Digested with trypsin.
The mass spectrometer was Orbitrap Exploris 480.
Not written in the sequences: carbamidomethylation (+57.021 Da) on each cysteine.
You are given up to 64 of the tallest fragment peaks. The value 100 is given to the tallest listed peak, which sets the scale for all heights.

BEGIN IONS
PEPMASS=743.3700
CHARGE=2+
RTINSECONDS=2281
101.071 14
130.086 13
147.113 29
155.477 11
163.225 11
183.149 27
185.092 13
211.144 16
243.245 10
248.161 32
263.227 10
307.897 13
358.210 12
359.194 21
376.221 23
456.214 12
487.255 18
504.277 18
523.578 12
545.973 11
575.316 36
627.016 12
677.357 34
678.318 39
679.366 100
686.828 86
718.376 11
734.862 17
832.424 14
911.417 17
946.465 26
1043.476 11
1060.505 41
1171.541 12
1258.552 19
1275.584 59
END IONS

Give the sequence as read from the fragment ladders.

The precursor is at m/z 743.3700, its charge is 2+, and its neutral mass is 1484.725 Da.

y ions: C-terminus first, starting mass water plus a proton (19.018):
y1 147.113: +128.095 = K
y2 248.161: +101.048 = T
y3 376.221: +128.060 = Q
y4 504.277: +128.056 = Q
y5 575.316: +71.039 = A
y6 718.376: +143.060 = E(+14.02)
y7 832.424: +114.048 = N
y8 946.465: +114.041 = N
y9 1060.505: +114.040 = N
y11 1275.584: +215.079 = a gap that may be N + T, or Q + S (this step gives no order)
Delta mass, final y ion to intact peptide (MH+): 210.15 = a gap that may be L/I + P (this step gives no order)

b series | from N-terminus | start H+ (1.007):
b2 211.144: +210.137 = a gap that may be L/I + P (this step gives no order)
b? 911.417: +700.273 = an unread stretch

Combined: [gap 210.137][gap 215.079]NNNE[Methyl]AQQTK. These steps give only the mass of each gap.

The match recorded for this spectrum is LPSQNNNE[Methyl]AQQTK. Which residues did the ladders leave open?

210.137 = LP (calculated 210.137)
215.079 = SQ (calculated 215.091)
The whole peptide comes to 1484.722 Da, against 1484.725 measured.

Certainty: strong, 90%
Peaks accounted for: 147.113 is y1; 248.161 is y2; 376.221 is y3; 504.277 is y4; 575.316 is y5; 718.376 is y6; 832.424 is y7; 946.465 is y8; 1060.505 is y9; 1275.584 is y11; 686.828 is y12 2+; 211.144 is b2; 911.417 is b8; 130.086 is y1-NH3; 358.210 is y3-H2O; 359.194 is y3-NH3; 487.255 is y4-NH3; 1043.476 is y9-NH3; 1171.541 is y10-NH3; 1258.552 is y11-NH3; 678.318 is y12-NH3 2+; 183.149 is a2; 734.862 is p-NH3 2+; 185.092 is int(PS); 101.071 is imm Q